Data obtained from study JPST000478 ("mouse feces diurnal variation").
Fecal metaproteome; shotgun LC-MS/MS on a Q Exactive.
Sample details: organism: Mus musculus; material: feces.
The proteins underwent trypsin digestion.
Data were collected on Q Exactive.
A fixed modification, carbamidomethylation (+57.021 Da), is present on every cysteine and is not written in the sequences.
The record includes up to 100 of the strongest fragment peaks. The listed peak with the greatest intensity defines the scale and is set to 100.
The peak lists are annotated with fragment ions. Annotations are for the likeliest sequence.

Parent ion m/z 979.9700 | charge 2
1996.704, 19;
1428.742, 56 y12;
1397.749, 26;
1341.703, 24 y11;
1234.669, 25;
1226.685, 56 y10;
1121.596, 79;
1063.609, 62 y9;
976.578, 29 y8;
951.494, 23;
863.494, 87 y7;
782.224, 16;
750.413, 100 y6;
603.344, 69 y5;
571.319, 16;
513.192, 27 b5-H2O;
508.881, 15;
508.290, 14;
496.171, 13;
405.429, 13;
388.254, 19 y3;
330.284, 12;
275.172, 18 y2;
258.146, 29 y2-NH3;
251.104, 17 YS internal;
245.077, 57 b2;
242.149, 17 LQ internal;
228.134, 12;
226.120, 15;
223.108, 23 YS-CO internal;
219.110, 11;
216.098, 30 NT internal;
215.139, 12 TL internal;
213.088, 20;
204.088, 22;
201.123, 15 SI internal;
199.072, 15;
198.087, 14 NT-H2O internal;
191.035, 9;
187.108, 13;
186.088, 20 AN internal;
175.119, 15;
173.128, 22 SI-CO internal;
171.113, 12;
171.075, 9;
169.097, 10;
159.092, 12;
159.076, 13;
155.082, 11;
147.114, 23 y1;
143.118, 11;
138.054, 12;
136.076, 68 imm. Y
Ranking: {"EDANTSDYSIIFNTLQK": 0.99}
Modified residues: none; Chemical formula: C85H131N21O32; Calculated mass: 1957.9269 Da; Precursor mass error: -0.7 ppm; Explained intensity: 64%; Bonds covered: 12 of 16; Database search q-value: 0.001